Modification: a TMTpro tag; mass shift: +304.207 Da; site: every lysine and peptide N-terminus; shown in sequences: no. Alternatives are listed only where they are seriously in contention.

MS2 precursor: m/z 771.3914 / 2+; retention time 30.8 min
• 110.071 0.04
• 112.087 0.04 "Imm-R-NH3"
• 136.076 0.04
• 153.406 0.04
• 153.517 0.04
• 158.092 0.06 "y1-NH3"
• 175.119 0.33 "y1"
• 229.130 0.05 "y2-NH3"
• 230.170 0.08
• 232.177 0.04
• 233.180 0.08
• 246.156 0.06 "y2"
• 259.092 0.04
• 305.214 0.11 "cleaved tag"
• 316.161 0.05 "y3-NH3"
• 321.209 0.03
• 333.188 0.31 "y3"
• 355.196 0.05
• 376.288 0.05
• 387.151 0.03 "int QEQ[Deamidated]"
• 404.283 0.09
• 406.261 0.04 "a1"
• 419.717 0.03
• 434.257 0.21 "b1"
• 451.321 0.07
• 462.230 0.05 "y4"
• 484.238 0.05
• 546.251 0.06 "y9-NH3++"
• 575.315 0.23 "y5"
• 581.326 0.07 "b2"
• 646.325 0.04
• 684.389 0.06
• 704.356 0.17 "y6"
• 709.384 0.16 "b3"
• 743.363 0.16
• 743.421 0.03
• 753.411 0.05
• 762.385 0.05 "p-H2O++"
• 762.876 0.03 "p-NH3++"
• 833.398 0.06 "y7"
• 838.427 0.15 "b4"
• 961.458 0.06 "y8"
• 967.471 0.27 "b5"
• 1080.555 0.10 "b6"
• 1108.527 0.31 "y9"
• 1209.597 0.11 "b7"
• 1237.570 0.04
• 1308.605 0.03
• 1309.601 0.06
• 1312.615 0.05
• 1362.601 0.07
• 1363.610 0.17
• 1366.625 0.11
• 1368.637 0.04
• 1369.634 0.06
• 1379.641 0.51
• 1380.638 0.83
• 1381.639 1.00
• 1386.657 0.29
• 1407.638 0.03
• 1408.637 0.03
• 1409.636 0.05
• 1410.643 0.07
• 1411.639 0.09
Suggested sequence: EFQEQ[Deamidated]LESAR - 99%
Formula: C60[13C]7H105N15[15N]2O24 | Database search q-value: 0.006 | Species: Mus musculus

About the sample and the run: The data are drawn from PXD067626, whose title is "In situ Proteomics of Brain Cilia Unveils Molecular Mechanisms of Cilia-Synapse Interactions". The material is from Mus musculus. Experimental condition: extract: streptavidin-enriched biotinylated proteins; fraction: fraction 2. Digest: trypsin. The fragmentation method was HCD.